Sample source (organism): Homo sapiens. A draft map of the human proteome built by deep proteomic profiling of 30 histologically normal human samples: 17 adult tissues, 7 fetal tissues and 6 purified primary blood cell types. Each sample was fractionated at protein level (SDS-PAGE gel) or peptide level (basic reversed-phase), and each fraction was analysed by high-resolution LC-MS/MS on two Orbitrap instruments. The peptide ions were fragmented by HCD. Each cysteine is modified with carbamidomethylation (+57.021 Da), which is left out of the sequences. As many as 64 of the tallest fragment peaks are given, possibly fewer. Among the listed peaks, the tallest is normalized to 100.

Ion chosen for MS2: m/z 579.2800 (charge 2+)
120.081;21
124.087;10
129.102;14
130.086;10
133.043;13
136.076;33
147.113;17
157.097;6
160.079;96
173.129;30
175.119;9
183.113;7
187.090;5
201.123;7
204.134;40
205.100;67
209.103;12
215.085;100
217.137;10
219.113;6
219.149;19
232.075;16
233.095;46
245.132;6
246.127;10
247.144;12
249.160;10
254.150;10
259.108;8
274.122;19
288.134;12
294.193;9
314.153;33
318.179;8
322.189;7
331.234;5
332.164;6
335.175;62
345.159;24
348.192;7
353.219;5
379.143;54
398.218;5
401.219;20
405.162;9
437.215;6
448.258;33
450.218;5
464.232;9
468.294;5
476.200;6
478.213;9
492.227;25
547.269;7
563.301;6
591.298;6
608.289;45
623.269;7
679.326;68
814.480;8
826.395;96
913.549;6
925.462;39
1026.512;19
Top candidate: MTVFACLMGK (0.99)
Mods: only the fixed ones | Calculated monoisotopic mass: 1156.5443 Da | Error: +1.0 ppm | Bond coverage: 9 of 9 | Neutral mass: 1156.545 Da
Peak labels: 215.085 is b2-H2O, 826.395 is y7, 679.326 is y6, 205.100 is a2, 335.175 is y3, 379.143 is internal-FAC, 233.095 is b2, 608.289 is y5, 204.134 is y2, 925.462 is y8, 314.153 is b3-H2O, 448.258 is y4, 173.129 is internal-TV-CO, 492.227 is internal-FACL, 345.159 is internal-ACL, 120.081 is imm(F), 219.149 is internal-VF-CO, 274.122 is internal-CL, 1026.512 is y9, 147.113 is y1, 232.075 is internal-AC, 129.102 is y1-H2O, 133.043 is imm(C(cam)), 247.144 is internal-VF, 130.086 is y1-NH3, 246.127 is internal-CL-CO, 217.137 is internal-LM-CO, 405.162 is internal-CLM, 478.213 is internal-VFAC, 318.179 is internal-VFA, 201.123 is internal-TV, 183.113 is internal-TV-H2O, 348.192 is internal-TVF, 332.164 is b3, 476.200 is internal-ACLM, 245.132 is internal-LM, 219.113 is internal-FA